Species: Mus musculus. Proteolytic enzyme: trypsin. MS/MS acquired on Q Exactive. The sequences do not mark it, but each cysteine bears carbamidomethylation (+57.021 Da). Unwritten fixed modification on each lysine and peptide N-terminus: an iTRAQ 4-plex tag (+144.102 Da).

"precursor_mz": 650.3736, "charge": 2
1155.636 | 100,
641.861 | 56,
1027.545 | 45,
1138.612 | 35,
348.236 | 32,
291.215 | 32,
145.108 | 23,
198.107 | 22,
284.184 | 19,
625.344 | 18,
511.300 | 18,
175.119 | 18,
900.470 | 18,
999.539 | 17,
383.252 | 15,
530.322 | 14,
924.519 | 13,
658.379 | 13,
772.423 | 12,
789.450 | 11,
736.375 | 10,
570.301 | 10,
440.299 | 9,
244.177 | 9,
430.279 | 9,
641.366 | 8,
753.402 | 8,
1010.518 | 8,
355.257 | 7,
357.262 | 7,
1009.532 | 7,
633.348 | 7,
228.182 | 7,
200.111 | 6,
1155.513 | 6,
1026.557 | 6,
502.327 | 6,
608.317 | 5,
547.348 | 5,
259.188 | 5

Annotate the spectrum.
m/z 291.215: y1 +K
m/z 348.236: y2 +G
m/z 511.300: y3 +Y
m/z 625.344: y4 +N
m/z 753.402: y5 +Q
m/z 900.470: y6 +F
m/z 999.539: y7 +V
m/z 547.348: b3 +RVF
m/z 789.450: b5 +QN
m/z 1009.532: b7 +YG
m/z 608.317: y4-NH3
m/z 736.375: y5-NH3
m/z 383.252: b2-NH3
m/z 530.322: b3-NH3
m/z 658.379: b4-NH3
m/z 772.423: b5-NH3
m/z 641.366: prec-H2O²⁺
m/z 641.861: prec-NH3²⁺
m/z 145.108: whole tag

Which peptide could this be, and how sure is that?
RVFQNYGK
How sure: confident, 99%